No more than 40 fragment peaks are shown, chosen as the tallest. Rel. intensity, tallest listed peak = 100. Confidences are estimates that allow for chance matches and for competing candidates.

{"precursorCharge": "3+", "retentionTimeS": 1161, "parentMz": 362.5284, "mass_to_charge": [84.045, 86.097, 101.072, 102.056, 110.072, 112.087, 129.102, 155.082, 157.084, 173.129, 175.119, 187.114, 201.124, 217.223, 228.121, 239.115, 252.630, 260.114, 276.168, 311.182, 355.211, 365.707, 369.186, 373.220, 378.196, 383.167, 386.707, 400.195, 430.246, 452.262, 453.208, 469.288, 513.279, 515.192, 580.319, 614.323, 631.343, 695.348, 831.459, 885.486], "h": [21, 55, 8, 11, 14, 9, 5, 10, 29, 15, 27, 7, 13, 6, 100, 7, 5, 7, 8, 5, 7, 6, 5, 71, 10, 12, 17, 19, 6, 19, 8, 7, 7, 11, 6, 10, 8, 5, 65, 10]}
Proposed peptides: {"EAIRQDPTR": "almost certain"}
Mods: none
Chemical formula: C44H76N16O16
Mass error: +0.8 ppm
Bonds covered: 5 of 8
Source protein: Mitogen-activated protein kinase kinase kinase kinase 4 (MAP4K4, O95819)
Protein positions: 889-897
Taxon: Homo sapiens
Measured neutral mass: 1084.563 Da
Stretches of unproven order: E1-A2, R4-D6
Fragment assignments: 373.22 = y(3), 86.10 = immonium L/I, 175.12 = y(1), 84.05 = immonium E-H2O, 400.20 = internal RQD, 452.26 = b(4)-H2O, 386.71 = y(6)++, 102.06 = a(1), 885.49 = y(7), 378.20 = y(6)-NH3++, 112.09 = immonium R-NH3, 101.07 = immonium Q, 276.17 = y(2), 355.21 = y(3)-H2O, 513.28 = internal IRQD, 469.29 = internal AIRQ, 187.11 = y(3)++, 580.32 = b(5)-H2O, 695.35 = b(6)-H2O

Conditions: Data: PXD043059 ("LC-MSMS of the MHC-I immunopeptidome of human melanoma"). The biological material was derived from Homo sapiens. Experimental condition: extract: MHC class I immunoprecipitated peptides. Was there a digestion step? No, the peptides were measured without protease treatment. The instrument used was orbitrap.